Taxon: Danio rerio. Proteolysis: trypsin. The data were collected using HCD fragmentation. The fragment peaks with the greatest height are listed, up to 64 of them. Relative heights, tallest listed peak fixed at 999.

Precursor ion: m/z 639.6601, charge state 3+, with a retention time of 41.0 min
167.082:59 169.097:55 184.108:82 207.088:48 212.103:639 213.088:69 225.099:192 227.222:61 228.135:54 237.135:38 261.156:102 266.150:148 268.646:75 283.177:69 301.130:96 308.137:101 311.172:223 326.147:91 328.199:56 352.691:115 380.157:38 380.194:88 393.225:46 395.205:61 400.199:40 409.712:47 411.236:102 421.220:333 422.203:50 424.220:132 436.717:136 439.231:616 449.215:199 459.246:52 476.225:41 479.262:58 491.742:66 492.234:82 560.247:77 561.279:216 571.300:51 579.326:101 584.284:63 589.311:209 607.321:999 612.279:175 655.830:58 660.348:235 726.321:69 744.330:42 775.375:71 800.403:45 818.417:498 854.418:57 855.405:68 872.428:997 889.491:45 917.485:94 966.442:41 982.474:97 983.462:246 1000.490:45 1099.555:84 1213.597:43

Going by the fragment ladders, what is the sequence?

The precursor sits at m/z 639.6601 with charge 3+, so the neutral mass is 1915.958 Da.

y series read C-terminus first; origin at water plus a proton (19.018):
y2 261.156: +242.138 = a gap that may be E + L/I, or K + N (this step gives no order)
y3 424.220: +163.064 = Y
y4 561.279: +137.059 = H
y5 660.348: +99.069 = V
y6 775.375: +115.027 = D
y7 872.428: +97.053 = P
y8 1000.490: +128.062 = Q
y9 1099.555: +99.065 = V
y10 1213.597: +114.042 = N
Remainder from the last y ion to MH+: 703.37 = an unassigned stretch

b series, reading in from the N-terminus, initial value a proton (1.007):
b2 225.099: +224.092 = a gap that may be H + S (this step gives no order)
b3 326.147: +101.048 = T
b4 439.231: +113.084 = L/I
b6 607.321: +168.090 = a gap that may be A + P (this step gives no order)
b8 818.417: +211.096 = a gap that may be N + P (this step gives no order)
b9 917.485: +99.068 = V

b 607.321 plus y 1213.597 differs from the neutral mass plus two protons by 97.06 = P

Result: [224.092]TL[168.090]PNVQPDVHY[242.138], incomplete where a mass is shown. Read L as L or I.

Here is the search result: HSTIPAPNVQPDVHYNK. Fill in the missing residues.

224.092 Da is HS, whose residues add up to 224.091.
168.090 Da is PA, whose residues add up to 168.090.
242.138 Da is NK, whose residues add up to 242.138.
The whole peptide comes to 1915.954 Da, against 1915.958 measured.

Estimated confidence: very high
Fragment annotation: y2 at 261.156 | y3 at 424.220 | y4 at 561.279 | y5 at 660.348 | y6 at 775.375 | y7 at 872.428 | y7(2+) at 436.717 | y8 at 1000.490 | y9 at 1099.555 | y10 at 1213.597 | y11(2+) at 655.830 | b2 at 225.099 | b3 at 326.147 | b4 at 439.231 | b5(2+) at 268.646 | b6 at 607.321 | b7(2+) at 352.691 | b8 at 818.417 | b8(2+) at 409.712 | b9 at 917.485 | b9(2+) at 459.246 | y7-H2O at 854.418 | y7-NH3 at 855.405 | y8-H2O at 982.474 | y8-NH3 at 983.462 | y8-H2O(2+) at 491.742 | y8-NH3(2+) at 492.234 | b2-H2O at 207.088 | b3-H2O at 308.137 | b4-H2O at 421.220 | b6-H2O at 589.311 | b8-H2O at 800.403 | a4 at 411.236 | a6 at 579.326 | a9 at 889.491 | int PA at 169.097 | int PN-CO at 184.108 | int PN at 212.103 | int PD at 213.088 | int VQ at 228.135 | int VH at 237.135 | int PAP at 266.150 | int HY at 301.130 | int PNV at 311.172 | int PAPN at 380.194 | int VHY at 400.199 | int PDVH at 449.215 | int PAPNV at 479.262 | int PDVHY at 612.279 | int PDVHYN at 726.321